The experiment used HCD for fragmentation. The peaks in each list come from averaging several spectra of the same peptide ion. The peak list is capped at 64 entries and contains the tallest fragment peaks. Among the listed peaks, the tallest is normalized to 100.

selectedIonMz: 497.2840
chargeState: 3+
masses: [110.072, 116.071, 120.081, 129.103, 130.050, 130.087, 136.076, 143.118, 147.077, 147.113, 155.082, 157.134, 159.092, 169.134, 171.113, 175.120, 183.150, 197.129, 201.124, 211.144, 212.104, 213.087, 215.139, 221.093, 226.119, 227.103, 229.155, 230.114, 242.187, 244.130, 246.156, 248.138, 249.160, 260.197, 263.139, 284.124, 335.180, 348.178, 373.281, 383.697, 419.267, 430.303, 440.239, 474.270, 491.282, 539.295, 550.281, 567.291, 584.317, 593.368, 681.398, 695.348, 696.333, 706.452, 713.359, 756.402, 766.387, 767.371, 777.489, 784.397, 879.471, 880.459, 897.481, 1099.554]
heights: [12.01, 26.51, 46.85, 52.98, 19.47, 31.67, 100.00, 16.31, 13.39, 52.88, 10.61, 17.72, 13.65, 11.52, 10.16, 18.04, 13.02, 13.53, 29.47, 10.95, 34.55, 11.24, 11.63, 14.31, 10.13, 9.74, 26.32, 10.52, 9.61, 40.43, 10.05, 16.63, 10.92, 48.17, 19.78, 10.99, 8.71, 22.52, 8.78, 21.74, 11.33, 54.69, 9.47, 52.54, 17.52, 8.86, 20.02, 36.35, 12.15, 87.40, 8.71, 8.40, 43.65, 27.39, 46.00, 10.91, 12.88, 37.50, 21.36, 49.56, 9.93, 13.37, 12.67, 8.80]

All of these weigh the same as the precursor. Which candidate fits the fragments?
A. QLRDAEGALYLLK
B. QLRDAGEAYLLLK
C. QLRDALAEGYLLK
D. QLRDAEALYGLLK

D
Matching the b and y ions to the spectrum gives 7 for A, 5 for B, 7 for C and 12 for D.

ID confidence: firm, 99%
Identified fragments:
  136.076 imm(Y)
  593.368 y5+
  430.303 y4+
  129.103 y1-H2O+
  147.113 y1+
  784.397 b7+
  260.197 y2+
  713.359 b6+
  696.333 b6-NH3+
  767.371 b7-NH3+
  567.291 b5-NH3+
  130.087 y1-NH3+
  706.452 y6+
  348.178 b6-H2O++
  383.697 b7-H2O++
  777.489 y7+
  550.281 b10-H2O++
  491.282 precursor-H2O+++
  248.138 b4-H2O++
  143.118 internal GL-CO
  221.093 internal YG
  880.459 b8-NH3+
  766.387 b7-H2O+
  897.481 b8+
  584.317 b5+
  756.402 a7+
  171.113 internal GL
  879.471 b8-H2O+
  242.187 y2-H2O+
  440.239 b8-H2O++
  1099.554 b10-H2O+
  373.281 y3+
  681.398 y12++
  695.348 b6-H2O+